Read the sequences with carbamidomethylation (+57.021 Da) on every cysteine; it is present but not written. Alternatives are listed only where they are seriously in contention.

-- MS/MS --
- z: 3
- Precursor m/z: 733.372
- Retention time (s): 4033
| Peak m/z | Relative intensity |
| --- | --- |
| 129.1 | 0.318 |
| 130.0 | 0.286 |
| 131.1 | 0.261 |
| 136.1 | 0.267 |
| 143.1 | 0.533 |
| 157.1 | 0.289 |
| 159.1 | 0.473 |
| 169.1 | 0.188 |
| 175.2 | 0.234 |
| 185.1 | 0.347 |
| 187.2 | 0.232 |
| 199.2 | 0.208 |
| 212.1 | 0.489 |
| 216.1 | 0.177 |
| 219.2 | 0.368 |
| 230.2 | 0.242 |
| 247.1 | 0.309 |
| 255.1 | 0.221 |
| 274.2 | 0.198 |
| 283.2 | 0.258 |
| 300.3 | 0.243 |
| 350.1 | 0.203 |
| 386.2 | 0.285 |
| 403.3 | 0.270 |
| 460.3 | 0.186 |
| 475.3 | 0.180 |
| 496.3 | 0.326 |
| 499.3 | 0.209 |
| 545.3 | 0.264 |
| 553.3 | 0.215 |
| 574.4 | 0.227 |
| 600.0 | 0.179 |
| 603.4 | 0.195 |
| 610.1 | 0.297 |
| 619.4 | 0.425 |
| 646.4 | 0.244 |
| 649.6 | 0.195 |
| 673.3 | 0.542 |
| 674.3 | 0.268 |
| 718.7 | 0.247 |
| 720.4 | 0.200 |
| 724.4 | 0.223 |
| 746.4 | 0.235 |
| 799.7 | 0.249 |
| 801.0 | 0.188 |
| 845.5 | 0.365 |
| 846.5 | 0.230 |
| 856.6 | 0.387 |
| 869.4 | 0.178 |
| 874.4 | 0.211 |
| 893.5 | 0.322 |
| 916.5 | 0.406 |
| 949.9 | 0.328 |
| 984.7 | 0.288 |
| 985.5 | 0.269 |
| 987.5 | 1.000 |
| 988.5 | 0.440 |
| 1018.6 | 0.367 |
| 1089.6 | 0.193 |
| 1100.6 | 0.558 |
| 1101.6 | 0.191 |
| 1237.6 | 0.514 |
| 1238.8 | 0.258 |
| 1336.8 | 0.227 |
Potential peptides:
- AASAGELYVVHIAAGDGAAAPMR | 0.99
Monoisotopic mass: 2197.0950 Da
Share of listed intensity explained: 50%
Cleavages seen: 15 of 22
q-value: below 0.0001
Protein: Polyketide synthase (pks, Q3L885)
Organism: Mycolicibacterium smegmatis
Order not fixed by the main ion series: G5-E6, L7-Y8, G15-D16, G17-A18, P21-M22
Peaks accounted for:
175.2 y1
403.3 y3
545.3 y5
673.3 y7
845.5 y9
916.5 y10
987.5 y11
1100.6 y12
1237.6 y13
619.4 y13++
1336.8 y14
718.7 y15++
856.6 y17++
949.9 y19++
143.1 b2
230.2 b3
157.1 y1-H2O
386.2 y3-NH3
212.1 b3-H2O
283.2 b4-H2O
136.1 Y immonium
674.3 y7 isotope
846.5 y9 isotope
988.5 y11 isotope
1101.6 y12 isotope
1238.8 y13 isotope

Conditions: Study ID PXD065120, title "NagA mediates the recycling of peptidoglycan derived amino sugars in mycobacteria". Biological source: Mycolicibacterium smegmatis. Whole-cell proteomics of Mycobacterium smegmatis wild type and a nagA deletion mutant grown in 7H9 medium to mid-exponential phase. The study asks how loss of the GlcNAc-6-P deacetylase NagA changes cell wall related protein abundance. Recorded for this sample: material: whole cells; medium: Middlebrook 7H9; time: mid-exponential phase (OD600 0.8); genotype: wild type. Protease used: trypsin. Acquisition instrument: Orbitrap Fusion. Expect fragment mass errors of up to 0.5 m/z.